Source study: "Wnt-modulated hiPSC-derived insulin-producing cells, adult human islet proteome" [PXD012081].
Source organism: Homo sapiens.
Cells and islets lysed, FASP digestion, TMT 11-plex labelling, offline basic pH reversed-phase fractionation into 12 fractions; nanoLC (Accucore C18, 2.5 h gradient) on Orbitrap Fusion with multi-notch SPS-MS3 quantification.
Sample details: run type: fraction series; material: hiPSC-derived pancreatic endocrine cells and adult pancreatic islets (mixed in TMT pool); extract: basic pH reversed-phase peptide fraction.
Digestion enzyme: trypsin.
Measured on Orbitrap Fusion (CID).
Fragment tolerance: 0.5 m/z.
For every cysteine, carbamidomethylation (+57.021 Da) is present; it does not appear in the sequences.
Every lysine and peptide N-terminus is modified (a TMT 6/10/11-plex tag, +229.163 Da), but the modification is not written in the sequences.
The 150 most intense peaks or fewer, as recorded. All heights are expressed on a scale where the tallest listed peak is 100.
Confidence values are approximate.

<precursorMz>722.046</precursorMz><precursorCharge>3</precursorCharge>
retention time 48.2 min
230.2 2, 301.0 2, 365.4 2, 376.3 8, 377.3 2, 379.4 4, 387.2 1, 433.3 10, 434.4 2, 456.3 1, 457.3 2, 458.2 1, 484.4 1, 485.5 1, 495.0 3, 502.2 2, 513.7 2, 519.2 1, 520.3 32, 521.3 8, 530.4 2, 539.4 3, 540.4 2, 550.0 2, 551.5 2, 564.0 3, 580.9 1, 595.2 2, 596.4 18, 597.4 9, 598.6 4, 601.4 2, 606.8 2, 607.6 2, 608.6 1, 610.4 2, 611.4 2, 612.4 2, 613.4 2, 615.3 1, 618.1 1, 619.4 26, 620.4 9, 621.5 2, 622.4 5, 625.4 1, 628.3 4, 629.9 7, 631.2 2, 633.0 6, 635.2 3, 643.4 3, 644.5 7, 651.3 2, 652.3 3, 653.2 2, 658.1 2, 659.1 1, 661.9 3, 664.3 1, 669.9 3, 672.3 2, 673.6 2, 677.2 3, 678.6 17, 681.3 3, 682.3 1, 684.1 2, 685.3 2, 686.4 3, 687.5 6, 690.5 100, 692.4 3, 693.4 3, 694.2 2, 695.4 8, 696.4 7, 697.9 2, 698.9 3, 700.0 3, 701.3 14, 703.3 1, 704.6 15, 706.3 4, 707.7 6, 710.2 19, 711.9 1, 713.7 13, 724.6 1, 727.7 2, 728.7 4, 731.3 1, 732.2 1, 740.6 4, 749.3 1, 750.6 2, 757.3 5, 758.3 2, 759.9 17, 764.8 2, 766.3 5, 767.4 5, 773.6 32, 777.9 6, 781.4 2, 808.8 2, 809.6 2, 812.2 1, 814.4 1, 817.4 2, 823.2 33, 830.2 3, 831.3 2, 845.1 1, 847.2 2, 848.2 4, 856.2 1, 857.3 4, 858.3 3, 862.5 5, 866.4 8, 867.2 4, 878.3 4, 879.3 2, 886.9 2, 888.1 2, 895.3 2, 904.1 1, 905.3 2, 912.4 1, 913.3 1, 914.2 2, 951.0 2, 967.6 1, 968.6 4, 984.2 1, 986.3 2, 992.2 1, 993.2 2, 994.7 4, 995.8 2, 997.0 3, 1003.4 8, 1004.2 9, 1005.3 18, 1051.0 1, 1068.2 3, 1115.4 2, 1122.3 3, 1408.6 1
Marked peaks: 376.3 y1, 377.3 y1 13C, 433.3 y2, 434.4 y2 13C, 520.3 y3, 521.3 y3 13C, 564.0 b9++, 619.4 y4, 620.4 y4 13C, 628.3 b3, 704.6 y12++, 759.9 y13-H2O++, 773.6 b12++, 823.2 b13++, 866.4 b14++, 968.6 b7
Suggested sequence: LREEPGGGTCCVVSGK
Chance of being right: 0.99
Formula: C84[13C]8H156N24[15N]2O29S2
Monoisotopic mass: 2163.1182 Da
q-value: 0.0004
Protein match: Membrane-associated guanylate kinase, WW and PDZ domain-containing protein 3 (MAGI3, Q5TCQ9)
Position in protein: 48-63
Protein's organism: Homo sapiens